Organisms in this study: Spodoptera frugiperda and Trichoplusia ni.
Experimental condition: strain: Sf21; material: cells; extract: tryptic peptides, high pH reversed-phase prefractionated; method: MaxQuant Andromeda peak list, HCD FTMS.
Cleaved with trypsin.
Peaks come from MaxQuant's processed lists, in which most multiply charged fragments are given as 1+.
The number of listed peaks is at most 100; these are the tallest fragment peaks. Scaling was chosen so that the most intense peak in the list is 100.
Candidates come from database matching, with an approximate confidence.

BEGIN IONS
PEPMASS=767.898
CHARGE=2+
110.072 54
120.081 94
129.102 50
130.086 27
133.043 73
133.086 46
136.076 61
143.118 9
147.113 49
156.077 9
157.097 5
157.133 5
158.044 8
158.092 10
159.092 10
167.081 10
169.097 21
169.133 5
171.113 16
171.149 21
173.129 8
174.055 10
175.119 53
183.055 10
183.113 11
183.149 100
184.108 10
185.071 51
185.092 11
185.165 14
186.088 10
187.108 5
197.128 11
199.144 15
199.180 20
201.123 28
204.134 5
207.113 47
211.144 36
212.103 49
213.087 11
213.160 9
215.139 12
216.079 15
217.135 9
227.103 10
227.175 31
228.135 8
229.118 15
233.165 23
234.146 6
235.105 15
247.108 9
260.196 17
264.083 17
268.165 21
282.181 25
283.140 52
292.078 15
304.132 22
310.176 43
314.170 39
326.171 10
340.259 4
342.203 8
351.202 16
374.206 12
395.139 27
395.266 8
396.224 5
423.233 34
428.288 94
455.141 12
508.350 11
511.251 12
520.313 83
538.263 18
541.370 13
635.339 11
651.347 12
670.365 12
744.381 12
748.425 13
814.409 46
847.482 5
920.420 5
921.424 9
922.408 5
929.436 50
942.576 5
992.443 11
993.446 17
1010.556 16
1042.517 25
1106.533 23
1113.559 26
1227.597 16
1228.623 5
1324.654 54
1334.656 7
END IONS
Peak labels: 120.081 F immonium; 136.076 Y immonium; 158.092 y1-NH3; 175.119 y1; 183.149 a2; 211.144 b2; 283.140 PNA internal; 396.224 IPNA internal; 423.233 y3; 511.251 PNALD internal; 538.263 y4; 651.347 y5; 814.409 y6; 929.436 y7; 1042.517 y8; 1113.559 y9; 1227.597 y10; 1324.654 y11
Rank 1: PIPNALDYIDFTR
Assignment confidence: very strong
Not ruled out: none
Mods: none
Formula: C71H107N17O21
Intensity explained: 31%
Cleavages seen: 10 of 12
Measured neutral mass: 1533.781 Da
Order not fixed by the main ion series: P1-I2, F11-T12